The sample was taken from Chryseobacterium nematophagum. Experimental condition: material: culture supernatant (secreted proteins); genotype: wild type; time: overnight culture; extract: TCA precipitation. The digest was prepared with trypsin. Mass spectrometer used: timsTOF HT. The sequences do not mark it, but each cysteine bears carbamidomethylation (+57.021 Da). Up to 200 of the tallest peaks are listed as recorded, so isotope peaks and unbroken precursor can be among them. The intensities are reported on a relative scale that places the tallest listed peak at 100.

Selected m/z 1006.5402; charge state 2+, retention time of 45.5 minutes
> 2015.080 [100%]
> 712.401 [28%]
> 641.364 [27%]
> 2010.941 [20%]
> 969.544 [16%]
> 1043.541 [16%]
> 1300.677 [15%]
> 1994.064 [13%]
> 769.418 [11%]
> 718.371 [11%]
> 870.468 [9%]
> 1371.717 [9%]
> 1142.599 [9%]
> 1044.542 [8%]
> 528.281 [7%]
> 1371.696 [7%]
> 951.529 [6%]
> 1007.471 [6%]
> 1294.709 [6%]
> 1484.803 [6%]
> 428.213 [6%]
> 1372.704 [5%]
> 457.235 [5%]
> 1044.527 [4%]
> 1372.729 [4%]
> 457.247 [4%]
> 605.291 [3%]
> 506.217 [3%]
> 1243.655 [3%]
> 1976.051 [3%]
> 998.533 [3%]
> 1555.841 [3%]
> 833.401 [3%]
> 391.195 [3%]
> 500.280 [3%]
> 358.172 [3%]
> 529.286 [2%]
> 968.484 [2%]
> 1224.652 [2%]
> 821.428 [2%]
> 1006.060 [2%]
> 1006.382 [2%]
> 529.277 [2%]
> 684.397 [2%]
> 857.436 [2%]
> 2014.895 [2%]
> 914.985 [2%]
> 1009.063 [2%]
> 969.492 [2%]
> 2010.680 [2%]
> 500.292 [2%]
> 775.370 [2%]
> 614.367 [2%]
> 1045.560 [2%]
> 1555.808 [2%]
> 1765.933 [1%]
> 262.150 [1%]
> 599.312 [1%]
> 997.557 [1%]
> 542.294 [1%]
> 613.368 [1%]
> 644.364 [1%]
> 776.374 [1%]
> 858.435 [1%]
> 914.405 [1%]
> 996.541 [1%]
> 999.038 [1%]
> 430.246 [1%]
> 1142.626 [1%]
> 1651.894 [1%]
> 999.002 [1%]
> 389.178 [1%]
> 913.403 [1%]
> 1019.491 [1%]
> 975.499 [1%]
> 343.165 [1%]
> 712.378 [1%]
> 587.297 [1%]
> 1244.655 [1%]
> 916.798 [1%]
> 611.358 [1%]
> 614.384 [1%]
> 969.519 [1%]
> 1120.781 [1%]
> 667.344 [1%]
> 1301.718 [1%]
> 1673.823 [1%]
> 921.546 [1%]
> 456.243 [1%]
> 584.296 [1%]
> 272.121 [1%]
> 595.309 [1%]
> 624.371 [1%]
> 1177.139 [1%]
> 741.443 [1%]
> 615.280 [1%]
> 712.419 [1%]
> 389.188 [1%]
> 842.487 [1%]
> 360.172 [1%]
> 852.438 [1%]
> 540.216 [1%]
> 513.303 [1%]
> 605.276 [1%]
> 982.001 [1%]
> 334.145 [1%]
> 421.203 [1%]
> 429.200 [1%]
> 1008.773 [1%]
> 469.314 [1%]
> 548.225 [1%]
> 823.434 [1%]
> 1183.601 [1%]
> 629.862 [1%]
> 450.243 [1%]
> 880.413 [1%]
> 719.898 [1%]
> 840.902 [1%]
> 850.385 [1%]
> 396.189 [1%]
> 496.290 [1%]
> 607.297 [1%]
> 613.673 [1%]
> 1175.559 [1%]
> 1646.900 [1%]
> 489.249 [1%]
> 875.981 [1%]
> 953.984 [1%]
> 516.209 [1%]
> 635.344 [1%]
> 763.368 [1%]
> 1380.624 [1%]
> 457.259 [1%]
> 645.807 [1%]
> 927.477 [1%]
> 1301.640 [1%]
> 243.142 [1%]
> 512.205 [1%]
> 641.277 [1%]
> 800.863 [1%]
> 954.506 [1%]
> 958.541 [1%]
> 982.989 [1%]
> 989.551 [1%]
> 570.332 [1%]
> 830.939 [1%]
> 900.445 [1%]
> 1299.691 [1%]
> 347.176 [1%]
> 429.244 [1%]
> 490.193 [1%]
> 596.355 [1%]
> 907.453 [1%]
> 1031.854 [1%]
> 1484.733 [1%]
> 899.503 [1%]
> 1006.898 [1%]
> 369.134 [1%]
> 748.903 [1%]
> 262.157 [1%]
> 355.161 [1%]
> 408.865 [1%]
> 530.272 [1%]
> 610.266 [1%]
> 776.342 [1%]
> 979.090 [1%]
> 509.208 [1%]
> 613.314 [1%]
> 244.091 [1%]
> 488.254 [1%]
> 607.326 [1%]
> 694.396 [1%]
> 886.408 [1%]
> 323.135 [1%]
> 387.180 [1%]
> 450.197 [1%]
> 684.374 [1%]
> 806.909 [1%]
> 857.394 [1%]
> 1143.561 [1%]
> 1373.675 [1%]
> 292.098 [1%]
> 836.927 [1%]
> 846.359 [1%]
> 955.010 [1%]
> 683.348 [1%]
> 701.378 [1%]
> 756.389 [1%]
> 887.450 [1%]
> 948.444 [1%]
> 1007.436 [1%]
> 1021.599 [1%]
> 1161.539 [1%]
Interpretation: GKGDVAIAGTVPLDIVN[Deamidated]ESR, 99%
PTMs: deamidation on N17
Calculated monoisotopic mass: 2011.0586 Da
Precursor mass error: +3.6 ppm
Cleavages seen: 15 of 19
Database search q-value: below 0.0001
Species: Chryseobacterium nematophagum
Stretches of unproven order: G1-G3, P12-L13, S19-R20
Annotated peaks:
- 712.401: b8+
- 641.364: b7+
- 969.544: b11+
- 1043.541: y9+
- 1300.677: y12+
- 769.418: b9+
- 718.371: y6+
- 870.468: b10+
- 1371.717: y13+
- 1142.599: y10+
- 1044.542: y9+ M+1
- 528.281: b6+
- 951.529: b11-H2O+
- 1294.709: b14+
- 1484.803: y14+
- 457.235: b5+
- 1372.729: y13+ M+1
- 605.291: y5+
- 506.217: y4+
- 1243.655: y11+
- 1555.841: y15+
- 833.401: y7+
- 391.195: y3+
- 500.280: a6+
- 358.172: b4+
- 529.286: b6+ M+1
- 262.150: y2+
- 613.368: a7+
- 343.165: GDVA internal
- 1244.655: y11+ M+1
- 969.519: y19-NH3++
- 875.981: b18++
- 243.142: b3+
- 429.244: a5+
- 694.396: b8-H2O+